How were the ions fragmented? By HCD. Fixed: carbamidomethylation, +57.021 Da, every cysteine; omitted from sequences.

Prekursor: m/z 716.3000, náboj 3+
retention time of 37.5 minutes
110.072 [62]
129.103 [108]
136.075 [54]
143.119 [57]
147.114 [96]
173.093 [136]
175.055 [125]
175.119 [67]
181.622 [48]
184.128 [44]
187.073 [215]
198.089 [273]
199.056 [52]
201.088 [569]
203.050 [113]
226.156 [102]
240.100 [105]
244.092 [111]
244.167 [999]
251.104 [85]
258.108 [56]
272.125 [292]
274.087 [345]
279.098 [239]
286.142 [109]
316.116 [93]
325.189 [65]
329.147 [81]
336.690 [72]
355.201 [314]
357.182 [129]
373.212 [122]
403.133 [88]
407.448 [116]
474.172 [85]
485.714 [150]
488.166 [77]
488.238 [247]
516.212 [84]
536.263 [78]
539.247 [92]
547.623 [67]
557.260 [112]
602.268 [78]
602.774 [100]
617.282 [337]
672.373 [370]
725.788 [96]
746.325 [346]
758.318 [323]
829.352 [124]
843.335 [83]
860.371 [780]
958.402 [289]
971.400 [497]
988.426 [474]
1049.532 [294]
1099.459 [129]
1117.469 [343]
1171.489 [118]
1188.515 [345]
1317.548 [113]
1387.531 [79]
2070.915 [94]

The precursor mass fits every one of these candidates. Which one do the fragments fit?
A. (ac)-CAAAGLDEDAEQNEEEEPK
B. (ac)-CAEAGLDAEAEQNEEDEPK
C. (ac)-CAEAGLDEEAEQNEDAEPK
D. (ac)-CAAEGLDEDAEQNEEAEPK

Answer: B ((ac)-CAEAGLDAEAEQNEEDEPK).

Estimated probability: 99%
Assignments:
* 129.103 = y1-H2O
* 147.114 = y1
* 173.093 = int AE-CO
* 175.055 = a1
* 187.073 = int DA
* 201.088 = int AE
* 203.050 = b1
* 226.156 = y2-H2O
* 244.092 = int NE
* 244.167 = y2
* 272.125 = int AEA
* 274.087 = b2
* 286.142 = int GLD
* 316.116 = int DAE
* 329.147 = int AEQ
* 355.201 = y3-H2O
* 357.182 = int AGLD
* 373.212 = y3
* 403.133 = b3
* 474.172 = b4
* 485.714 = y8-H2O++
* 488.166 = int NEED
* 488.238 = y4
* 617.282 = y5
* 746.325 = y6
* 843.335 = y7-NH3
* 860.371 = y7
* 971.400 = y8-NH3
* 988.426 = y8
* 1099.459 = y9-H2O
* 1117.469 = y9
* 1171.489 = y10-NH3
* 1188.515 = y10
* 1317.548 = y11